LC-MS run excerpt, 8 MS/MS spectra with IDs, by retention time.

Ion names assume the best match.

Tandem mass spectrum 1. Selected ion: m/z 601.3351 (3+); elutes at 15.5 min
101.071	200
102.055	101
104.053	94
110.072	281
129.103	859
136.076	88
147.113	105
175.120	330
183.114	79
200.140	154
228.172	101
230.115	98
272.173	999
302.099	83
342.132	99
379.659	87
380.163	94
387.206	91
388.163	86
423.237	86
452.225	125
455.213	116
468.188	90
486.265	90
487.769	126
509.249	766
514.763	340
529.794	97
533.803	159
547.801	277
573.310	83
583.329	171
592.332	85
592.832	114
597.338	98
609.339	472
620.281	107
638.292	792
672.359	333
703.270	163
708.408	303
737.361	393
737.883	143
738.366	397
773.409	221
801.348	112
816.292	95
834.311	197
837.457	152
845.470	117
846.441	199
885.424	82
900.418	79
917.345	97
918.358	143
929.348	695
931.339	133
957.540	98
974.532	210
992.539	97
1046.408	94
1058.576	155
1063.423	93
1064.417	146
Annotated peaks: [(129.103, "b(2)++"), (609.339, "y(5)"), (175.120, "y(1)"), (708.408, "y(6)"), (110.072, "imm H"), (547.801, "b(9)++"), (773.409, "y(13)++"), (974.532, "y(8)-H2O"), (837.457, "y(14)++"), (487.769, "y(8)-H2O++"), (845.470, "y(7)"), (957.540, "b(8)"), (597.338, "b(10)++"), (992.539, "y(8)"), (136.076, "imm Y"), (423.237, "y(7)++")]
Best candidate: KKGPHYVFHVVTAYR, high
Chemical formula: C86H128N24O19 | Monoisotopic mass: 1800.9788 Da | Protein's organism: Nitratidesulfovibrio vulgaris | Residues the ladder does not order: G3-V7, V11-Y14
Likely also present: SYHEEGMTQVEGGGYR/3 at m/z 600.60, with b(3) 388.163, y(4) 452.225, y(5) 509.249, y(6) 638.292, b(6) 703.270, y(7) 737.361, b(7) 834.311, b(9) 1063.423

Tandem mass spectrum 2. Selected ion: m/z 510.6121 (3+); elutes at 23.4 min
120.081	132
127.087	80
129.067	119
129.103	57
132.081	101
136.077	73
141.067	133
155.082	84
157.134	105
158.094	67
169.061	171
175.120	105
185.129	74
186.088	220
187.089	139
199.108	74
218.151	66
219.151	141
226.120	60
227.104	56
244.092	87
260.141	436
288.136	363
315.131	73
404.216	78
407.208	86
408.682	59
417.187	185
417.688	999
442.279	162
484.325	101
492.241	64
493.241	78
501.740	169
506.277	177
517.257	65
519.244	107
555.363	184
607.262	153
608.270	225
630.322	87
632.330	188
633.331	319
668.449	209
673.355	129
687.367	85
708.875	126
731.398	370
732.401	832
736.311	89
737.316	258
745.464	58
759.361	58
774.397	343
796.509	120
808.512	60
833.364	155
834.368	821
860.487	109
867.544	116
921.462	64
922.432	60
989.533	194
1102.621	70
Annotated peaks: [(989.533, "y(8)"), (673.355, "y(11)++"), (708.875, "y(12)++"), (860.487, "y(7)"), (157.134, "a(2)"), (185.129, "b(2)"), (1102.621, "y(9)"), (745.464, "y(6)"), (129.103, "y(1)-H2O")]
Best candidate: IANEIEDDTLRIK, fairly high
Chemical formula: C65H112N18O24 | Monoisotopic mass: 1528.8097 Da | Protein's organism: Nitratidesulfovibrio vulgaris | Residues the ladder does not order: N3-E4, D8-K13
Likely also present: GPAQIIPAVR/2 at m/z 511.31, with b(2) 155.082, y(1) 175.120, b(3) 226.120, y(4) 442.279, y(5) 555.363, y(6) 668.449, y(7) 796.509, y(8) 867.544

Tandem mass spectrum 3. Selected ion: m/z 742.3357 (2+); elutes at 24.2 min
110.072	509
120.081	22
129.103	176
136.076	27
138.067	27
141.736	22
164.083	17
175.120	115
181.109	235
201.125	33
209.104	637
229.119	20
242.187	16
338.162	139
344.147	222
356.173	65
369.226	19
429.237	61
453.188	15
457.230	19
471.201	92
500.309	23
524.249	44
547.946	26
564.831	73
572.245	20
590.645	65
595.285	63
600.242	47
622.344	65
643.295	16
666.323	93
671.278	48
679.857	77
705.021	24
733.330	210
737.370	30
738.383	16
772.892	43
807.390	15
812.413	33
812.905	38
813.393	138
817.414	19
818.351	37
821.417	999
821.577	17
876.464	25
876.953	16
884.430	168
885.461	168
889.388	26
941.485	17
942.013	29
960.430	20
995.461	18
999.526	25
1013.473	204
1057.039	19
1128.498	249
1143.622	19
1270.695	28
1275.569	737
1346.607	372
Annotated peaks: [(1275.569, "y(11)"), (209.104, "b(2)"), (110.072, "imm H"), (1346.607, "y(12)"), (1128.498, "y(10)"), (181.109, "a(2)"), (733.330, "prec-H2O++"), (1013.473, "y(9)"), (884.430, "y(8)"), (338.162, "b(3)-H2O"), (813.393, "y(7)"), (175.120, "y(1)"), (666.323, "y(6)"), (471.201, "b(4)"), (356.173, "b(3)"), (595.285, "y(5)"), (671.278, "b(6)"), (600.242, "b(5)"), (524.249, "y(4)"), (818.351, "b(7)"), (136.076, "imm Y"), (889.388, "b(8)"), (120.081, "imm F"), (572.245, "a(5)"), (960.430, "b(9)"), (995.461, "y(9)-H2O"), (453.188, "b(4)-H2O")]
Best candidate: HAFDEAFAAGYER, high
Chemical formula: C67H90N18O21 | Monoisotopic mass: 1482.6528 Da | Protein's organism: Nitratidesulfovibrio vulgaris | Residues the ladder does not order: G10-E12

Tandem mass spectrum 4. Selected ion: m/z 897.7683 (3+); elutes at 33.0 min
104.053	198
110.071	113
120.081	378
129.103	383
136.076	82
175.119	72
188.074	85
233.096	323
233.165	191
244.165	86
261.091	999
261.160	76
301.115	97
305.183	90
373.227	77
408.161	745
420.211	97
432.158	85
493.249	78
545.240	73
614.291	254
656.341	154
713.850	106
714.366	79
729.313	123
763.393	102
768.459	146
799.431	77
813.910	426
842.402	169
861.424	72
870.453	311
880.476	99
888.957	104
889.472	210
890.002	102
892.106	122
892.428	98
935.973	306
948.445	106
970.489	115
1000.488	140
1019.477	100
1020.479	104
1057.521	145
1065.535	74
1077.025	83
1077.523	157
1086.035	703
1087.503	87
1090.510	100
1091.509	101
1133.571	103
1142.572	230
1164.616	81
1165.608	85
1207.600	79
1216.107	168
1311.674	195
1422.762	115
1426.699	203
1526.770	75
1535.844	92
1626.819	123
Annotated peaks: [(261.091, "b(2)"), (408.161, "b(3)"), (1086.035, "y(21)++"), (813.910, "y(16)++"), (129.103, "y(1)-H2O"), (120.081, "imm F"), (233.096, "a(2)"), (870.453, "y(17)++"), (935.973, "y(18)++"), (614.291, "y(6)"), (1142.572, "y(22)++"), (1426.699, "y(14)"), (104.053, "imm M"), (1311.674, "y(13)"), (233.165, "FL-CO internal"), (842.402, "y(8)"), (1216.107, "y(23)++"), (1077.523, "y(21)-NH3++"), (656.341, "y(13)++"), (1057.521, "y(20)++"), (1000.488, "y(19)++"), (729.313, "y(7)"), (1626.819, "y(16)"), (970.489, "y(9)"), (110.071, "imm H"), (713.850, "y(14)++"), (1133.571, "y(22)-H2O++"), (763.393, "y(15)++"), (301.115, "GNE internal"), (420.211, "y(4)"), (305.183, "y(3)"), (432.158, "GNEM internal"), (1077.025, "y(21)-H2O++"), (1207.600, "y(23)-NH3++"), (261.160, "FL internal")]
Best candidate: MEFLGNEMITVDGGNLKIDGHDASK, high
Chemical formula: C114H183N31O40S2 | Monoisotopic mass: 2690.2680 Da | Protein's organism: Methanococcus maripaludis | Residues the ladder does not order: M1-E2, G13-L16, G20-H21, A23-K25

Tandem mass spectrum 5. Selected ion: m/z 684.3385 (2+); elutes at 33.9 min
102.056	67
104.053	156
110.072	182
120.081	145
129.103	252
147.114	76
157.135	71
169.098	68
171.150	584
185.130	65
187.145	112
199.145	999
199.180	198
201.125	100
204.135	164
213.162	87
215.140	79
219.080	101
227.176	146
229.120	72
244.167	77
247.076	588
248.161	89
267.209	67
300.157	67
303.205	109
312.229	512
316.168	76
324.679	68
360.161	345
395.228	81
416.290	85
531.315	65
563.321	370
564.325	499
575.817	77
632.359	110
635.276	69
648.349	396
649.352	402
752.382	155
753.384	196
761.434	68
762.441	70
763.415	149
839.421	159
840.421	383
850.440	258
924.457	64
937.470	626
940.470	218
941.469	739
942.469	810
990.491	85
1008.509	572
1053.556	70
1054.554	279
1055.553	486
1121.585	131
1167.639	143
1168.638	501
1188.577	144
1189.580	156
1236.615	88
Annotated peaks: [(937.470, "y(9)"), (247.076, "b(2)"), (1008.509, "y(10)"), (360.161, "b(3)"), (850.440, "y(8)"), (129.103, "y(1)-H2O"), (204.135, "y(2)"), (104.053, "imm M"), (763.415, "y(7)"), (1121.585, "y(11)"), (632.359, "y(6)"), (303.205, "y(3)"), (219.080, "a(2)"), (1236.615, "y(12)"), (416.290, "y(4)"), (990.491, "y(10)-H2O"), (147.114, "y(1)"), (300.157, "DIA internal"), (531.315, "y(5)")]
Best candidate: MDIASSMTDLVGK, high
Chemical formula: C56H98N14O21S2 | Monoisotopic mass: 1366.6472 Da | Protein's organism: Nitratidesulfovibrio vulgaris | Residues the ladder does not order: none

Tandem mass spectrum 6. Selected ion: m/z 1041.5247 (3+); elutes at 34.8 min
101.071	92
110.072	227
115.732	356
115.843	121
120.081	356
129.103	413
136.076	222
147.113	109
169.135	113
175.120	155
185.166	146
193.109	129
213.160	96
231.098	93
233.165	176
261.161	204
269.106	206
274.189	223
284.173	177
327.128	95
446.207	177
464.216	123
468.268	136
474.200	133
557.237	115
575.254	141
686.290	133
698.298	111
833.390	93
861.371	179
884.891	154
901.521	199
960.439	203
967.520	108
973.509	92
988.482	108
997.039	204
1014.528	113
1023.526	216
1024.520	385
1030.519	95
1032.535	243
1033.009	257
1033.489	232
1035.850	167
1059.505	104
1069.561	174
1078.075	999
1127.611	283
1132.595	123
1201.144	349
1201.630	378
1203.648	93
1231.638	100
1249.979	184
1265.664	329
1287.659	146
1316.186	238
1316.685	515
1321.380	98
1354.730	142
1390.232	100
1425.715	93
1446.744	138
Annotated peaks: [(1078.075, "y(18)++"), (1316.685, "y(22)++ iso1"), (129.103, "y(1)-H2O"), (120.081, "imm F"), (1201.144, "y(20)++"), (1265.664, "y(21)++"), (1127.611, "y(19)++"), (1316.186, "y(22)++"), (110.072, "imm H"), (1069.561, "y(18)-NH3++"), (1035.850, "prec-NH3+++"), (575.254, "b(6)-H2O"), (1446.744, "y(12)"), (474.200, "b(5)-H2O"), (1132.595, "y(9)"), (147.113, "y(1)"), (327.128, "b(4)-H2O"), (1203.648, "y(10)"), (231.098, "b(2)")]
Best candidate: ETGGFTEFVPLTFLHENAPLHHMDRVK, fairly high
Chemical formula: C142H212N38O40S | Monoisotopic mass: 3121.5444 Da | Protein's organism: Methanococcus maripaludis | Residues the ladder does not order: E1-T2, G3-F5, P10-H15, E16-N17, P19-V26

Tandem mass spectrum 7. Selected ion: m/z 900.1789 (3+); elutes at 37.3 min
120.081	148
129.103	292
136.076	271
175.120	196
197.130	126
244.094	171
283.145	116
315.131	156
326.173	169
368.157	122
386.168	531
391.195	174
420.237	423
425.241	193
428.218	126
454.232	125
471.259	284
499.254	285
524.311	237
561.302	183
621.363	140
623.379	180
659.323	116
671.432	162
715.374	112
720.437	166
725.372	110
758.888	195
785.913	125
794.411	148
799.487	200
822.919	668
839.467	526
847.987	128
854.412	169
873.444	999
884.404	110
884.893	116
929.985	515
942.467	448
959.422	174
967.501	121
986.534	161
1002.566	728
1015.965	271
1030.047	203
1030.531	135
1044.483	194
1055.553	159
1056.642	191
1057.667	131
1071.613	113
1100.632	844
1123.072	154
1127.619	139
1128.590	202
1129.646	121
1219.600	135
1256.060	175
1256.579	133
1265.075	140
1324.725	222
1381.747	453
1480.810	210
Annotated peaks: [(1100.632, "y(22)++"), (1002.566, "y(20)++"), (386.168, "b(5)"), (1381.747, "y(14)"), (129.103, "y(1)-H2O"), (499.254, "b(6)"), (471.259, "a(6)"), (524.311, "PLDVV internal"), (1324.725, "y(13)"), (1480.810, "y(15)"), (799.487, "y(8)"), (425.241, "VPLD internal"), (623.379, "PLDVVV internal"), (244.094, "GGE internal"), (326.173, "PLD internal"), (671.432, "y(6)"), (315.131, "AGGE internal"), (621.363, "PVPLDV internal"), (368.157, "b(5)-H2O")]
Best candidate: AAGGEIPVPLDVVVGPELADGAPATVRK, fairly high
Chemical formula: C120H200N32O38 | Monoisotopic mass: 2697.4701 Da | Protein's organism: Nitratidesulfovibrio vulgaris | Residues the ladder does not order: A1-E5, P7-V8, P9-V13, P16-D20, G21-A22, P23-K28

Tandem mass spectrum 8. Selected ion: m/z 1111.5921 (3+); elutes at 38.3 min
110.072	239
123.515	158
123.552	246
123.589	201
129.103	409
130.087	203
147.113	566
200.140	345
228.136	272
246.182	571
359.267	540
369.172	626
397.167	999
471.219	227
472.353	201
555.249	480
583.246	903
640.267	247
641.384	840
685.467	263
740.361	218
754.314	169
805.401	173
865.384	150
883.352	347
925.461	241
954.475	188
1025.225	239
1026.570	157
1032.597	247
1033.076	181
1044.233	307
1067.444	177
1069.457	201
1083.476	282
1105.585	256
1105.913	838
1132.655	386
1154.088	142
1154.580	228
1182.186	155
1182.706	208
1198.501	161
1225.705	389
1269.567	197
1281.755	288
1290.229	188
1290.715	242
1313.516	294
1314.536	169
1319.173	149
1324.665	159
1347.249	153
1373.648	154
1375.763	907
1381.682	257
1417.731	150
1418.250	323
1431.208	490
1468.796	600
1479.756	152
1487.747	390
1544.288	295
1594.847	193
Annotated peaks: [(397.167, "b(4)"), (1375.763, "y(25)++"), (583.246, "b(5)"), (641.384, "y(11)++"), (1105.913, "prec-NH3+++"), (369.172, "a(4)"), (1468.796, "y(26)++"), (246.182, "y(2)"), (147.113, "y(1)"), (359.267, "y(3)"), (1431.208, "b(26)++"), (555.249, "a(5)"), (129.103, "y(1)-H2O"), (1487.747, "b(27)++"), (1225.705, "y(22)++"), (1132.655, "y(20)++"), (883.352, "b(8)"), (200.140, "LN-CO internal"), (1044.233, "y(28)+++"), (1544.288, "b(28)++"), (1281.755, "y(11)"), (228.136, "LN internal"), (685.467, "y(6)"), (1381.682, "b(25)++"), (1105.585, "prec-H2O+++"), (640.267, "b(6)"), (1032.597, "y(18)++"), (1025.225, "y(27)+++"), (110.072, "imm H"), (1154.580, "b(21)++ iso1"), (1182.706, "y(10)"), (130.087, "y(1)-NH3"), (1069.457, "b(10)"), (472.353, "y(4)"), (1269.567, "b(12)"), (1290.229, "y(23)++"), (805.401, "b(15)++"), (754.314, "b(7)"), (1324.665, "b(24)++"), (1182.186, "y(21)++"), (1347.249, "y(24)++"), (1154.088, "b(21)++")]
Best candidate: MAGHWGNESVTVLNLEVVDVRPEDNVILVK, high
Chemical formula: C147H238N40O46S | Monoisotopic mass: 3331.7235 Da | Protein's organism: Nitratidesulfovibrio vulgaris | Residues the ladder does not order: M1-A2, T11-V12, L13-L15, E16-D19, P22-D24

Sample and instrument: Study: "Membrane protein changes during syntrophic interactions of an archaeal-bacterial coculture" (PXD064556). The study's record names Nitratidesulfovibrio vulgaris str. Hildenborough and Methanococcus maripaludis S2. Sample conditions: material: whole cells; medium: CCMA medium, anaerobic, 37 °C; time: stationary phase. Cleaved with trypsin. Mass spectrometer Orbitrap Exploris 480, fragmentation HCD.